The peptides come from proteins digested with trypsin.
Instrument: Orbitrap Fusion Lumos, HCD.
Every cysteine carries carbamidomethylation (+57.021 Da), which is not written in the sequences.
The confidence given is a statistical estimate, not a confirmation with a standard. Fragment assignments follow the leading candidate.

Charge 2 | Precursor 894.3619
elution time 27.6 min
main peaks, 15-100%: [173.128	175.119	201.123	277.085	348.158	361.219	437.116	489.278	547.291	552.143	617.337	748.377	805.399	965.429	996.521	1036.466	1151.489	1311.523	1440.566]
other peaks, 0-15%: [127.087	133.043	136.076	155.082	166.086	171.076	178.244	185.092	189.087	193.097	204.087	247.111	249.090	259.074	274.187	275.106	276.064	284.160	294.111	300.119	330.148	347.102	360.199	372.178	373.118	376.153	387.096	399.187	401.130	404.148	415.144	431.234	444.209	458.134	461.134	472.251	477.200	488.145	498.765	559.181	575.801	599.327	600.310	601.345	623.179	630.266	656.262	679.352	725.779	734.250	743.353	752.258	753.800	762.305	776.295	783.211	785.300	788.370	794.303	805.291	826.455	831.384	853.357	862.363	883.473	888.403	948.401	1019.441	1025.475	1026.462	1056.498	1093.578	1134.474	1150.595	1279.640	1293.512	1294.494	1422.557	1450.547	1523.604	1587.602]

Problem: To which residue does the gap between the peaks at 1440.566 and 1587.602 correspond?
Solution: The distance between the peaks is 147.036, which fits the residue mass of methionine (M) with oxidation, 147.035.

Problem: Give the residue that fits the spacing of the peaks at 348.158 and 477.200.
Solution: Subtraction gives 129.042, which matches the residue mass of glutamate (E) (129.043).

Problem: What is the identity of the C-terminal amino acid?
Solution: R (arginine).

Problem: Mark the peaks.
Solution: 175.119 = y1 +R | 274.187 = y2 +V | 361.219 = y3 +S | 489.278 = y4 +Q | 617.337 = y5 +Q | 748.377 = y6 +M | 805.399 = y7 +G | 965.429 = y8 +C | 1036.466 = y9 +A | 1151.489 = y10 +D | 1311.523 = y11 +C | 656.262 = y11++ | 1440.566 = y12 +E | 1587.602 = y13 +M[+15.9949] | 794.303 = y13++ | 201.123 = b2 +TV | 348.158 = b3 +M[+15.9949] | 477.200 = b4 +E | 752.258 = b6 +CD | 472.251 = y4-NH3 | 599.327 = y5-H2O | 600.310 = y5-NH3 | 788.370 = y7-NH3 | 948.401 = y8-NH3 | 1019.441 = y9-NH3 | 1134.474 = y10-NH3 | 1293.512 = y11-H2O | 1294.494 = y11-NH3 | 1422.557 = y12-H2O | 1523.604 = y13-CH4SO | 762.305 = y13-CH4SO++ | 785.300 = y13-H2O++ | 284.160 = b3-CH4SO | 330.148 = b3-H2O | 734.250 = b6-H2O | 805.291 = b7-H2O | 1450.547 = b13-CH4SO | 173.128 = a2 | 862.363 = p-CH4SO++ | 247.111 = internal VM[+15.9949] | 249.090 = internal M[+15.9949]E-CO | 259.074 = internal M[+15.9949]E-H2O | 276.064 = internal CD | 277.085 = internal M[+15.9949]E | 347.102 = internal CDA | 376.153 = internal VM[+15.9949]E | 437.116 = internal M[+15.9949]EC | 552.143 = internal M[+15.9949]ECD | 133.043 = immonium C(cam)

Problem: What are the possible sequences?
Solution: TVM[+15.9949]ECDACGMQQSVR
Chance of being right: 99%

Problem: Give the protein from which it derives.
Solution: Cartilage oligomeric matrix protein (COMP, P49747), residues 65 to 79.

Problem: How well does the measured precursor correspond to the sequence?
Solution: Referenced to the computed m/z of 894.3626, the error is -0.8 ppm.

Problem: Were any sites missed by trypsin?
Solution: No site was missed.

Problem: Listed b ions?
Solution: b2, b3, b4 and b6.